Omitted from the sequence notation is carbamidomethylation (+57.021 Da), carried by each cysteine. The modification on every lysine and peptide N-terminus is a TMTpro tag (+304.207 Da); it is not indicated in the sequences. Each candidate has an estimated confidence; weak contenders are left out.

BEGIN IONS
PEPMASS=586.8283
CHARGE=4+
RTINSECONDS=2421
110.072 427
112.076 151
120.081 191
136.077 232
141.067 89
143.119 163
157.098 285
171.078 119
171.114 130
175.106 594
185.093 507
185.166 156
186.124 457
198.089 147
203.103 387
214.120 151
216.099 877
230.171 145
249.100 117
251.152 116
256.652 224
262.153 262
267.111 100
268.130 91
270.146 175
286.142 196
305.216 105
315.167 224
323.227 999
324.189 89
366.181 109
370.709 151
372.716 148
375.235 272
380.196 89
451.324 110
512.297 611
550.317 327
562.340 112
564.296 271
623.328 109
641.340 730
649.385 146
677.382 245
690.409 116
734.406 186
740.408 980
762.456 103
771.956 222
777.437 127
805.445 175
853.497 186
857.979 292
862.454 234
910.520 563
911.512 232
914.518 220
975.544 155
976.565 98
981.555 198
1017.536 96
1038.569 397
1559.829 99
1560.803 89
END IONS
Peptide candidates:
* TTTNVLGDSLGAGIVEHLSR (90%)
Calculated monoisotopic mass: 2343.2719 Da
Precursor mass error: +5.2 ppm
Explained intensity: 36%
Bonds covered: 9 of 19
Assigned peaks: 262.153 -> y2; 375.235 -> y3; 512.297 -> y4; 256.652 -> y4++; 641.340 -> y5; 740.408 -> y6; 370.709 -> y6++; 853.497 -> y7; 910.520 -> y8; 981.555 -> y9; 1038.569 -> y10; 623.328 -> y5-H2O; 286.142 -> LGD internal; 315.167 -> TNV internal; 366.181 -> VEH internal; 380.196 -> EHL internal; 110.072 -> immonium H; 305.216 -> tag ion

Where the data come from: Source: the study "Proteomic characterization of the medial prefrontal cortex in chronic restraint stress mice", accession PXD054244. Sample source (organism): Mus musculus. Recorded for this sample: material: medial prefrontal cortex. Proteins were cut into peptides with trypsin. Acquired on Orbitrap Fusion Lumos.